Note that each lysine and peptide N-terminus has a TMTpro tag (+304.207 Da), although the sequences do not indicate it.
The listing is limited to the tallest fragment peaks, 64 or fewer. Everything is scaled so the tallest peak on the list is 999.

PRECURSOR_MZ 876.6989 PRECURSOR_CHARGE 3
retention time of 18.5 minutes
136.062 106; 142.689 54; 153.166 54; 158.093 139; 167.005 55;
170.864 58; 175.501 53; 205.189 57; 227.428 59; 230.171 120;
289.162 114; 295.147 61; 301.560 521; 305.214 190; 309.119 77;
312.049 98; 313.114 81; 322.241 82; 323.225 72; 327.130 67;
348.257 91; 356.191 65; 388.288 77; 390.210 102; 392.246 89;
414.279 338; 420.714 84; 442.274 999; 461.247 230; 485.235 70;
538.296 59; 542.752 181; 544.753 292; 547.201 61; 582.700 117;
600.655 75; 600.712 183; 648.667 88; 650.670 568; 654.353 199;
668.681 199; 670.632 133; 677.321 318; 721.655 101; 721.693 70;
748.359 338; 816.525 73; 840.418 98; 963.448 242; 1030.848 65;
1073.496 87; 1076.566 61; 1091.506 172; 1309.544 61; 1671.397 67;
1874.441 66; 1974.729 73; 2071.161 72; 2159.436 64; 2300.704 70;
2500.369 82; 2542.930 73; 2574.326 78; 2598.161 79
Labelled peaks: y3 = 289.162, y4 = 390.210, y5 = 461.247, y7 = 677.321, y8 = 748.359, y10 = 963.448, y11 = 1091.506, y19 = 1974.729, b1 = 442.274, b3 = 654.353, b4++ = 356.191, b5 = 840.418, b5++ = 420.714, b6++ = 485.235, b7++ = 542.752, y1-NH3 = 158.093, y11-H2O = 1073.496, a1 = 414.279, cleaved tag = 305.214
Best match: HPDGEEDGNS(ph)DQSQASEATGGR
Confidence in the match: confident
Next best: none found
Elemental formula: C93[13C]7H156N31[15N]2O48P
Monoisotopic mass: 2627.0694 Da
Mass error: +2.1 ppm
Backbone bonds with an ion: 13 of 21
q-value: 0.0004
Protein match: Melanoma-associated antigen D1 (Maged2, Q9ER67)
Position in protein: 182-203
Species: Mus musculus
Observed mass: 2627.075 Da
Order not shown by the fragments: P2-D3, G8-D11, S13-Q14, S16-E17, G20-R22

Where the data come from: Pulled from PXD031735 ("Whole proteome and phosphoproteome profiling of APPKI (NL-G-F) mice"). The sample analysed here came from Mus musculus. The sample: material: brain. Proteolysis was carried out with trypsin. The instrument was Q Exactive HF, and the fragmentation method was HCD.